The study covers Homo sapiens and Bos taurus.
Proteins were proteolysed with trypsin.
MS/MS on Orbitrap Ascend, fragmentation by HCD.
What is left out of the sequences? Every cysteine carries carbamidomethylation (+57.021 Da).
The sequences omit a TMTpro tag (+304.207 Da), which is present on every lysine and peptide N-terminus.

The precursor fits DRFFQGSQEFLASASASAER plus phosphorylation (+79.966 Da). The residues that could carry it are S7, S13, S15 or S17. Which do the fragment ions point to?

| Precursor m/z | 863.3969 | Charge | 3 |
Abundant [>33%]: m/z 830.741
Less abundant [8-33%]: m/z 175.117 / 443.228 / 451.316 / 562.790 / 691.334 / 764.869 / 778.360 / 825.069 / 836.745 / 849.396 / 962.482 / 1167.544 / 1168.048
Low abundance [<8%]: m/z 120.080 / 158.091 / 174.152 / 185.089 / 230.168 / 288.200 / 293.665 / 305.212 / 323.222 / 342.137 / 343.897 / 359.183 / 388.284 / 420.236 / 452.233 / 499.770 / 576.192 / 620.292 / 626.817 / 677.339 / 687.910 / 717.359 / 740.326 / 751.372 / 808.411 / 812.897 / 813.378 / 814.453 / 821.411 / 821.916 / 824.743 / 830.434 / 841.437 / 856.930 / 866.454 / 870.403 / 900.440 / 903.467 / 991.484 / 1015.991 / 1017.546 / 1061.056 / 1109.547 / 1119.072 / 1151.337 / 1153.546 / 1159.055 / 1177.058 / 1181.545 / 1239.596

The answer is S7, corresponding to DRFFQGS(+79.97)QEFLASASASAER. Evidence: y(8) at 778.360, y(9) at 849.396 and y(10) at 962.482. Fits S7. Does not fit S13. S7 fits y(8) at 778.360, y(9) at 849.396 and y(10) at 962.482; the alternative, S15, fails to. y(8) at 778.360, y(9) at 849.396 and y(10) at 962.482: consistent with S7, not with S17.

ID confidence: 99%
Marked peaks:
175.117 y(1)
620.292 y(6)
691.334 y(7)
778.360 y(8)
849.396 y(9)
962.482 y(10)
1109.547 y(11)
420.236 b(1)
499.770 b(5)(2+)
740.326 b(9)(2+)
870.403 b(11)(2+)
158.091 y(1)-NH3
562.790 b(7)-H3PO4(2+)
626.817 b(8)-H3PO4(2+)
764.869 b(10)-H3PO4(2+)
821.411 b(11)-H3PO4(2+)
856.930 b(12)-H3PO4(2+)
900.440 b(13)-H3PO4(2+)
830.741 p-H3PO4(3+)
120.080 imm. F
305.212 tag ion
821.916 b(11)-H3PO4(2+) M+1